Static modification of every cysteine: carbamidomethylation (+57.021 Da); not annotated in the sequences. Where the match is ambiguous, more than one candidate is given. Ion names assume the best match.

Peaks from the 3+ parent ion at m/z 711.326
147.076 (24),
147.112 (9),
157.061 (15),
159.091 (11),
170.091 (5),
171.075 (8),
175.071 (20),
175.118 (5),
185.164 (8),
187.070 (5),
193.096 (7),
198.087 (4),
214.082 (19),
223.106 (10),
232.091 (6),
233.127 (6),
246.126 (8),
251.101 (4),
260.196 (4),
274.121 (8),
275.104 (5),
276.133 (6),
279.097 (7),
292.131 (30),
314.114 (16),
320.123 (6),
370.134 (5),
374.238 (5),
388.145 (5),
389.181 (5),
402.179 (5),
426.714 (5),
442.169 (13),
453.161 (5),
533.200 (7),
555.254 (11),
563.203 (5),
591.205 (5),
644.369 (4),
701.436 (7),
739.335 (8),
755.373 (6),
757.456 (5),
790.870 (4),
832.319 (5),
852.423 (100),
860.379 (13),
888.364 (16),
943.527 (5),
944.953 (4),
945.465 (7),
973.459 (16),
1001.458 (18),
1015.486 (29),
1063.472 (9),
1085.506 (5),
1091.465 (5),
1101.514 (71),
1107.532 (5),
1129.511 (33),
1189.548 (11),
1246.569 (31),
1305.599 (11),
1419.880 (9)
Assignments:
147.11,y1 +K
260.20,y2 +I
374.24,y3 +N
1063.47,y9
1305.60,y11 +LE
790.87,y13^2+ +FQ
175.07,b2 +SS
453.16,b4 +YD
157.06,b2-18
320.12,b3-18
147.08,a2
Best candidate: SSYDVFQLEFNDGAYNIK with a sodium ion in place of a proton (+21.982 Da) (unlocalised)
P(correct): 40%
Next best: none found

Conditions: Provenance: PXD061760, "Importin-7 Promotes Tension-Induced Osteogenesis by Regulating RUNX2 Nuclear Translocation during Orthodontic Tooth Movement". Organism of origin: Rattus norvegicus. Conditions of this sample: material: bone marrow mesenchymal stem cells (lysate); pull-down: IgG control; extract: immunoprecipitate. Proteins were proteolysed with trypsin. Acquired on Q Exactive. Charge deconvolution was applied to those fragments whose charge was readable.